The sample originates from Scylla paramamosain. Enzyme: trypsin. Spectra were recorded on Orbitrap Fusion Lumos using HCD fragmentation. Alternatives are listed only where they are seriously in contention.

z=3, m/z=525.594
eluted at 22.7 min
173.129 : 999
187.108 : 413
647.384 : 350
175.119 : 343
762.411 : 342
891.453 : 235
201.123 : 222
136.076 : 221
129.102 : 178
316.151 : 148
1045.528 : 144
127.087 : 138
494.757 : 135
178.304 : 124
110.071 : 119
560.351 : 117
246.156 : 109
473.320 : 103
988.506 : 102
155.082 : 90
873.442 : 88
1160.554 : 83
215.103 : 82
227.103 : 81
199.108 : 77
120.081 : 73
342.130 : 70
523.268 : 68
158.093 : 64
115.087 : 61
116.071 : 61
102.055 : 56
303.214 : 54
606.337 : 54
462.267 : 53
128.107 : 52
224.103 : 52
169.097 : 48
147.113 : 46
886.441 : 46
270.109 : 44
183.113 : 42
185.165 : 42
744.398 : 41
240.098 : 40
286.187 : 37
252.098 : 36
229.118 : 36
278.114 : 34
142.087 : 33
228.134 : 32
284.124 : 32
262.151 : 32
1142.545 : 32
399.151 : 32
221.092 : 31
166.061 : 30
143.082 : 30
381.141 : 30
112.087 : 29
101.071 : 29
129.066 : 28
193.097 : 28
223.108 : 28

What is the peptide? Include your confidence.
SLDVDGPEDSSGIKR, 99%

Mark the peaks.
175.119 y1
303.214 y2
473.320 y4
560.351 y5
647.384 y6
762.411 y7
891.453 y8
988.506 y9
494.757 y9^2+
1045.528 y10
523.268 y10^2+
1160.554 y11
201.123 b2
316.151 b3
158.093 y1-NH3
286.187 y2-NH3
744.398 y7-H2O
873.442 y8-H2O
1142.545 y11-H2O
183.113 b2-H2O
173.129 a2
127.087 int. GP-CO
155.082 int. GP
187.108 int. DV-CO
199.108 int. PE-CO
215.103 int. DV
227.103 int. PE
229.118 int. LD
270.109 int. DGP
284.124 int. GPE
342.130 int. PED
399.151 int. DGPE
102.055 Imm-E
112.087 Imm-R-NH3

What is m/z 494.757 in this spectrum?
m/z 494.757 is due to y9^2+, that is, the last 9 residues (PEDSSGIKR), charge 2+.

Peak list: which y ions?
y1, y2, y4, y5, y6, y7, y8, y9, y10 and y11.

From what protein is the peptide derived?
palmitoyl-protein hydrolase (O3P69_002570, A0AAW0UNW6), residues 77 to 91.